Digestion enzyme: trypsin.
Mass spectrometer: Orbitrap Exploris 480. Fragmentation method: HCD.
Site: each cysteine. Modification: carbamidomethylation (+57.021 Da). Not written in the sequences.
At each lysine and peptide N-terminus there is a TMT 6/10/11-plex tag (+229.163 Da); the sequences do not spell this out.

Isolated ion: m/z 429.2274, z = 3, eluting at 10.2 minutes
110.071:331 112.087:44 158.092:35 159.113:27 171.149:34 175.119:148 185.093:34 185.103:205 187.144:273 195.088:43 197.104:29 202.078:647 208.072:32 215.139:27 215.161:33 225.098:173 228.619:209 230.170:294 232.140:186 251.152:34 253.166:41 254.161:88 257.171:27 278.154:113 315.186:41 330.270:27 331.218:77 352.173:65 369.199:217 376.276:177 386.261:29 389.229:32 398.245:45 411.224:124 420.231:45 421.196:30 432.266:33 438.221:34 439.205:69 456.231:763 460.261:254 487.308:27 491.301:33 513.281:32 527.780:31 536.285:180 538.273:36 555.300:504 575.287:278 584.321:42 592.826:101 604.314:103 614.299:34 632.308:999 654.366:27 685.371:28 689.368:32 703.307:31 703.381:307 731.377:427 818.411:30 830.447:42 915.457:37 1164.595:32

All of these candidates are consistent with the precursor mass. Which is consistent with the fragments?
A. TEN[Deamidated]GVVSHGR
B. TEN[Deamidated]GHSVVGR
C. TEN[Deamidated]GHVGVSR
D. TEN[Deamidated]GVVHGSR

A, which is TEN[Deamidated]GVVSHGR.

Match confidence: 99%
Labelled peaks: Imm-H (110.071); Imm-R-NH3 (112.087); y1-NH3 (158.092); y1 (175.119); y3²⁺ (185.103); int(HG) (195.088); int(SH-CO) (197.104); int(SH) (225.098); y4²⁺ (228.619); cleaved tag (230.170); y2 (232.140); y5²⁺ (278.154); b1 (331.218); y3-NH3 (352.173); y3 (369.199); a2 (432.266); y4-H2O (438.221); y4-NH3 (439.205); y4 (456.231); b2 (460.261); y5-NH3 (538.273); y5 (555.300); b3 (575.287); a4 (604.314); b4-H2O (614.299); b4 (632.308); y6 (654.366); a5 (703.381); b5 (731.377); b6 (830.447)